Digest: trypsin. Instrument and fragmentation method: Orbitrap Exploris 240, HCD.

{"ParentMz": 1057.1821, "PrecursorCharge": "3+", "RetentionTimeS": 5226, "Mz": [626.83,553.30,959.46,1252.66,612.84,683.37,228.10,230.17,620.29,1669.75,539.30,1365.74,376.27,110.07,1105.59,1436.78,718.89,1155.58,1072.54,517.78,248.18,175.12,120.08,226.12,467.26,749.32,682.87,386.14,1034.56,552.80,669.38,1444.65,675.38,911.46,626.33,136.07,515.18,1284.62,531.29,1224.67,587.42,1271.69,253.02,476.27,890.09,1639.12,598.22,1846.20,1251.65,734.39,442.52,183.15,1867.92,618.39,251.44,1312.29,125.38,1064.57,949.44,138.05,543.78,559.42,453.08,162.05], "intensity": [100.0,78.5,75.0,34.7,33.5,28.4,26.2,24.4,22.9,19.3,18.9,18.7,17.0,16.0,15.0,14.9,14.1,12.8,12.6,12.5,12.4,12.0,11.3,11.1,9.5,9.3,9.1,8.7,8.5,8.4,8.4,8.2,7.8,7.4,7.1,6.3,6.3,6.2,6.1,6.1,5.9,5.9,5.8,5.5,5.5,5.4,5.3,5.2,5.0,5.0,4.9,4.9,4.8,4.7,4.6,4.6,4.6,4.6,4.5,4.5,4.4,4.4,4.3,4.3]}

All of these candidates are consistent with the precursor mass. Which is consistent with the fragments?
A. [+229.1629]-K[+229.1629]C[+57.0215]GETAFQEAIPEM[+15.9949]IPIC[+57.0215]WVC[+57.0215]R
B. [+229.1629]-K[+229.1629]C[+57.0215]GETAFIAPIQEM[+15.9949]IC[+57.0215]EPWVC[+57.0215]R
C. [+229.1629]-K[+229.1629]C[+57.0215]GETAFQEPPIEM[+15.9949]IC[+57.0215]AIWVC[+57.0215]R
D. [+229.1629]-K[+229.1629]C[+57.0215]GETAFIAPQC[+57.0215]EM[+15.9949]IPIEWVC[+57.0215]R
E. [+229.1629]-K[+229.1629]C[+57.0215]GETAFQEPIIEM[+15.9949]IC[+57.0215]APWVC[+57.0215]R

D, which is [+229.1629]-K[+229.1629]C[+57.0215]GETAFIAPQC[+57.0215]EM[+15.9949]IPIEWVC[+57.0215]R. b and y ions matched in the spectrum: 11 for A, 15 for B, 11 for C, 17 for D and 11 for E.

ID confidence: 0.99
Annotation: Imm-F = 120.08; y1 = 175.12; int PQ = 226.12; whole tag = 230.17; int PQC[+57.0215] = 386.14; b4++ = 467.26; int PQC[+57.0215]E = 515.18; b5++ = 517.78; b6++ = 553.30; a1 = 559.42; b1 = 587.42; y4 = 620.29; b7++ = 626.83; b8++ = 683.37; b9++ = 718.89; y5 = 749.32; b12++ = 911.46; y7 = 959.46; b5 = 1034.56; y8 = 1072.54; b6 = 1105.59; y9-CH4SO = 1155.58; a7 = 1224.67; b7 = 1252.66; y10-CH4SO = 1284.62; b8 = 1365.74; b9 = 1436.78; y11-CH4SO = 1444.65; y13-CH4SO = 1669.75